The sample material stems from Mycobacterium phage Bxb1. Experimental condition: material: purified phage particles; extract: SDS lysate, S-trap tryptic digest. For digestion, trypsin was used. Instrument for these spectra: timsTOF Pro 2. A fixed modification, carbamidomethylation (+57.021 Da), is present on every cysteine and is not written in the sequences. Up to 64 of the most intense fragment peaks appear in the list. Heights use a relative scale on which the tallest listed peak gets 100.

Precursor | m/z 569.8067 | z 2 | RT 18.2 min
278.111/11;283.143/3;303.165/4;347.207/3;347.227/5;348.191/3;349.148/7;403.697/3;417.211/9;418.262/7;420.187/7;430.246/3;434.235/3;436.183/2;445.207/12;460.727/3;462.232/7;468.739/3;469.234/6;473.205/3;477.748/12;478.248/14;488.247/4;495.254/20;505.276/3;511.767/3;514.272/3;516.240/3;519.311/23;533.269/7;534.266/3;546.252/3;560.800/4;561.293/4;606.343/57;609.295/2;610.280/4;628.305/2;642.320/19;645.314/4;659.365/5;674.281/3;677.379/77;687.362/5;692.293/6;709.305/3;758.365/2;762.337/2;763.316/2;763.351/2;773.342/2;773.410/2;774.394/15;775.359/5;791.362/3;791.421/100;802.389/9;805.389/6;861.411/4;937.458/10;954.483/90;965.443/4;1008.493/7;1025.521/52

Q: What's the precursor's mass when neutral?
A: By the relation M = (m/z − 1.00728) × 2, M is 1137.599 Da.

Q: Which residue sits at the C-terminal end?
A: The residue is lysine (K).

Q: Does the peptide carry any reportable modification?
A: No modifications to list.

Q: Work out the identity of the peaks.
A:
- y3 +TVK, 347.227
- y4 +A, 418.262
- y5 +T, 519.311
- y6 +S, 606.343
- y7 +A, 677.379
- y8 +N, 791.421
- y9 +Y, 954.483
- y9++, 477.748
- y10 +A, 1025.521
- b3 +IAY, 348.191
- b4 +N, 462.232
- b5 +A, 533.269
- y7-H2O, 659.365
- y8-H2O, 773.410
- y8-NH3, 774.394
- y9-NH3, 937.458
- y9-H2O++, 468.739
- y9-NH3++, 469.234
- y10-NH3, 1008.493
- b4-NH3, 445.207
- b5-NH3, 516.240
- b8-NH3, 775.359
- a4, 434.235
- a5, 505.276
- precursor-H2O++, 560.800
- precursor-NH3++, 561.293
- internal YN, 278.111
- internal AYN, 349.148
- internal AYNA, 420.187
- internal YNAS, 436.183

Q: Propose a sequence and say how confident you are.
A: IAYNASTATVK
Conf.: 0.99

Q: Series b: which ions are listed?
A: b3, b4 and b5.